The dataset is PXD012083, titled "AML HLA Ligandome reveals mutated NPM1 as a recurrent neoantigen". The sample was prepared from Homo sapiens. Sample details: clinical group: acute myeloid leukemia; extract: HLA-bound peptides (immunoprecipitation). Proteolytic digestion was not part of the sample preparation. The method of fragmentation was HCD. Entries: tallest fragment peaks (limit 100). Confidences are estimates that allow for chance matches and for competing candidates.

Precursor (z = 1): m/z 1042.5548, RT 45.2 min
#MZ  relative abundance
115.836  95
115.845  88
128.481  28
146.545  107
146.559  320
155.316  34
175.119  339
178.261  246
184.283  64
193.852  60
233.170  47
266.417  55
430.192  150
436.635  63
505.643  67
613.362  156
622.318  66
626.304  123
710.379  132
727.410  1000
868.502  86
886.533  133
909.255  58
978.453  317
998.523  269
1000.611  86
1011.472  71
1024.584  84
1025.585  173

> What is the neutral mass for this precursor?
Mass (neutral) 1041.548 Da, computed as (m/z − 1.00728) × 1.

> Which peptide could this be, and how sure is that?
{"TVDNPVLER": 0.98}

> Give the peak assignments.
175.119 (y1), 613.362 (y5), 727.410 (y6), 430.192 (b4), 626.304 (b6), 710.379 (y6-NH3)

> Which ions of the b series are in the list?
b4 and b6.

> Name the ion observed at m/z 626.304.
mz=626.304; ion=b6; description=the first 6 residues (TVDNPV), charge 1+

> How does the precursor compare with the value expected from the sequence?
Calculated m/z: 1042.5527; error: +2.0 ppm.